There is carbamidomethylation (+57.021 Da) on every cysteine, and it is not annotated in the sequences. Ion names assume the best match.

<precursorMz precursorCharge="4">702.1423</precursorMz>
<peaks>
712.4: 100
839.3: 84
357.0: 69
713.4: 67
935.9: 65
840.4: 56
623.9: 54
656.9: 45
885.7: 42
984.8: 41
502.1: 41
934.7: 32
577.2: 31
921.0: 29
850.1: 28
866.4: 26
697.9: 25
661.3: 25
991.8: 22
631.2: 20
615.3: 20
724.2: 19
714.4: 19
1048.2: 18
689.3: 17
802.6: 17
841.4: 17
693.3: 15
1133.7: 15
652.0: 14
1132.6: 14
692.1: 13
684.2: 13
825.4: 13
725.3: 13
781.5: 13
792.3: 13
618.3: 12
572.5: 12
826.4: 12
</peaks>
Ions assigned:
* 615.3 = y_5
* 712.4 = y_6
* 825.4 = y_7
* 1132.6 = y_10
* 692.1 = y_12^2
* 935.9 = y_17^2
* 577.2 = b_5
* 724.2 = b_6
* 839.3 = b_7
* 934.7 = b_17^2
* 840.4 = b_7 13C
Possible identities:
#1 RLYSGFDPTADSLHIGHLLPILTLR | very high
Mods: none
Formula: C129H205N35O35
Monoisotopic mass: 2804.5337 Da
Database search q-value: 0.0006
Source protein: Tyrosine--tRNA ligase 1 (tyrS1, P22326)
Organism: Bacillus subtilis
Cleavage: one end was not made by the enzyme
Order not fixed by the main ion series: R1-G5, T9-L13, H14-I15, G16-H17, I21-R25

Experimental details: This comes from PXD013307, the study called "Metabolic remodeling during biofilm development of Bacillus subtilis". The specimen is from Bacillus subtilis subsp. subtilis NCIB 3610 = ATCC 6051 = DSM 10. Recorded for this sample: strain: NCIB 3610; material: pellicle biofilm cells; time: 28 h. Proteolysis: trypsin. Precursor fragmentation: HCD. Fragment m/z values are accurate only to about 0.5.